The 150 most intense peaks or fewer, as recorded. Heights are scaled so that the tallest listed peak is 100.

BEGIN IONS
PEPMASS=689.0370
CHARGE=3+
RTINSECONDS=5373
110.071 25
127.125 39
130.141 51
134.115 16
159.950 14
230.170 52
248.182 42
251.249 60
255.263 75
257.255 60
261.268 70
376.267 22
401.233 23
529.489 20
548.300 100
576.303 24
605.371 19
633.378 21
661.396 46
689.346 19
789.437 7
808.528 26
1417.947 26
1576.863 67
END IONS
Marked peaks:
127.125 → tag reporter
130.141 → tag reporter
230.170 → whole tag
401.233 → b2
548.300 → b3
789.437 → b5
1576.863 → b10
Peptide candidates:
1. (+229.16)-NGFIQSLK(+229.16)DDPSQSA	90%
Mods: a TMT 6/10/11-plex tag on the N-terminus and a TMT 6/10/11-plex tag on K8
Calculated mass: 2064.0893 Da
Precursor mass error: -0.1 ppm
Explained intensity: 37%
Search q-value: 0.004
Protein's organism: Staphylococcus aureus
Measured neutral mass: 2064.089 Da
Specificity: one end was not made by the enzyme
Residues whose order the peaks leave open: N1-G2, I4-Q5, S6-D10, P11-A15

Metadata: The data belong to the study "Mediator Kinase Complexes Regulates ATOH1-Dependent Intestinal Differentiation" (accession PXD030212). Species: Mus musculus. Experimental condition: material: small intestinal organoids. Enzyme used for proteolysis: trypsin. The experiment used Orbitrap Exploris 480 as its mass spectrometer.